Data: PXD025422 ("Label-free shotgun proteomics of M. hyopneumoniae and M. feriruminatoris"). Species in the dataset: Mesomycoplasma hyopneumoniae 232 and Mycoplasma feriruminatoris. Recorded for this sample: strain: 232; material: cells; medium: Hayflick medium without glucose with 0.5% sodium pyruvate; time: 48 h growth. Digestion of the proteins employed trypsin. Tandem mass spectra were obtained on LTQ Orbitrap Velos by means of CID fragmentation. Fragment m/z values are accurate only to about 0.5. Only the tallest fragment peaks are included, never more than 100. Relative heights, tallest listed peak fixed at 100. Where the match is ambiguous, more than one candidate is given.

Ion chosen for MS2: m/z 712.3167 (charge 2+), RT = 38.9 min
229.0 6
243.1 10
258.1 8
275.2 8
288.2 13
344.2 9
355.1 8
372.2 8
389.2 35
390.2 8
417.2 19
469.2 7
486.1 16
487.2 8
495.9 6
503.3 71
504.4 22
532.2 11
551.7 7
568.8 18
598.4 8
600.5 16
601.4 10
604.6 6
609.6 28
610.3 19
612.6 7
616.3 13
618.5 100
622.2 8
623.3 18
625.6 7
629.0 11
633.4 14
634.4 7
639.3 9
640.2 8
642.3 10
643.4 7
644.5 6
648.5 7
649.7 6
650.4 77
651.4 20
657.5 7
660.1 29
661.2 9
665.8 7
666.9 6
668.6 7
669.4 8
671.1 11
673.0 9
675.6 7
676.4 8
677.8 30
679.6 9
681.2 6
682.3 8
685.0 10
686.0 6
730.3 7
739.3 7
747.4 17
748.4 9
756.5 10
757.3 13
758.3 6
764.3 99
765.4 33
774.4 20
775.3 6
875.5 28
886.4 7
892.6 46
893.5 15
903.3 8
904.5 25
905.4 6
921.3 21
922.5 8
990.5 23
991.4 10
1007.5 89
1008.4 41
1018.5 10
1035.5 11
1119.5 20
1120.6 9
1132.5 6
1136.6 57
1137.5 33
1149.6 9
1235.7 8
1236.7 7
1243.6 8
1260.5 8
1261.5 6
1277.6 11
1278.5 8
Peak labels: 275.2 y2+, 389.2 y3+, 503.3 y4+, 650.4 y5+, 764.3 y6+, 892.6 y7+, 1007.5 y8+, 1136.6 y9+, 568.8 y9++, 1235.7 y10+, 618.5 y10++, 288.2 b3+, 417.2 b4+, 532.2 b5+, 660.1 b6+, 774.4 b7+, 921.3 b8+, 1035.5 b9+, 1149.6 b10+, 1277.6 b11+, 372.2 y3-NH3+, 633.4 y5-NH3+, 1119.5 y9-NH3+, 642.3 b6-H2O+, 757.3 b7-NH3+, 903.3 b8-H2O+, 904.5 b8-NH3+, 1018.5 b9-NH3+, 1132.5 b10-NH3+, 1260.5 b11-NH3+, 390.2 y3+ M+1, 504.4 y4+ M+1, 634.4 y5-NH3+ M+1, 651.4 y5+ M+1, 661.2 b6+ M+1, 758.3 b7-NH3+ M+1, 765.4 y6+ M+1, 775.3 b7+ M+1, 893.5 y7+ M+1, 905.4 b8-NH3+ M+1, 922.5 b8+ M+1, 1008.4 y8+ M+1, 1120.6 y9-NH3+ M+1, 1137.5 y9+ M+1, 1236.7 y10+ M+1, 1261.5 b11-NH3+ M+1, 1278.5 b11+ M+1
First choice: GMVEDQNFNNQK - 99%
Mods: none | Precursor error: -0.7 ppm | Matched intensity: 67% | Cleavages seen: 10 of 11 | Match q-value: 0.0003 | Protein match: Deacetylase sirtuin-type domain-containing protein (mhp324, Q600X9) | Taxon: Mesomycoplasma hyopneumoniae | Measured neutral mass: 1422.619 Da | Order taken from the database: G1-M2